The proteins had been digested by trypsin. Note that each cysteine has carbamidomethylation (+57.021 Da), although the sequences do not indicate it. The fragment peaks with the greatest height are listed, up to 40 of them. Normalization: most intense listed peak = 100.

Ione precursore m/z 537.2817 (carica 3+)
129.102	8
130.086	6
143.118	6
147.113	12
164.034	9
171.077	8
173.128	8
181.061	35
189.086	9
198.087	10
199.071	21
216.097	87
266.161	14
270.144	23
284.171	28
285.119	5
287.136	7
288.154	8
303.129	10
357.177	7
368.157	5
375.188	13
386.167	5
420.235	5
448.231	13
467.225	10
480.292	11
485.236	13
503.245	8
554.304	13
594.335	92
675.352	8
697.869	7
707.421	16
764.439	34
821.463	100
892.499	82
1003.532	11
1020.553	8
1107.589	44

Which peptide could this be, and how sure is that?
SQSTVSQAGGLGGPVHK - secure, 99%

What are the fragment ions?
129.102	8 y1-H2O
130.086	6 y1-NH3
143.118	6 none
147.113	12 y1
164.034	9 none
171.077	8 int(ST-H2O)
173.128	8 none
181.061	35 none
189.086	9 int(ST)
198.087	10 b2-H2O
199.071	21 b2-NH3
216.097	87 b2
266.161	14 y2-H2O
270.144	23 int(STV-H2O)
284.171	28 y2
285.119	5 b3-H2O
287.136	7 int(SQA)
288.154	8 int(STV)
303.129	10 b3
357.177	7 none
368.157	5 none
375.188	13 int(STVS)
386.167	5 b4-H2O
420.235	5 none
448.231	13 none
467.225	10 none
480.292	11 y4
485.236	13 b5-H2O
503.245	8 b5
554.304	13 none
594.335	92 y6
675.352	8 none
697.869	7 y15²⁺
707.421	16 y7
764.439	34 y8
821.463	100 y9
892.499	82 y10
1003.532	11 y11-NH3
1020.553	8 y11
1107.589	44 y12

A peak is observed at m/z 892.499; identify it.
m/z 892.499 is identified as y10, representing the last 10 residues (AGGLGGPVHK), charge 1+.

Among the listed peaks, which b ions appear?
b2, b3 and b5.

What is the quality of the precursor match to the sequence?
Using the theoretical m/z of 537.2813, one obtains an error of +0.8 ppm.

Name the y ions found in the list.
y1, y2, y4, y6, y7, y8, y9, y10, y11, y12 and y15.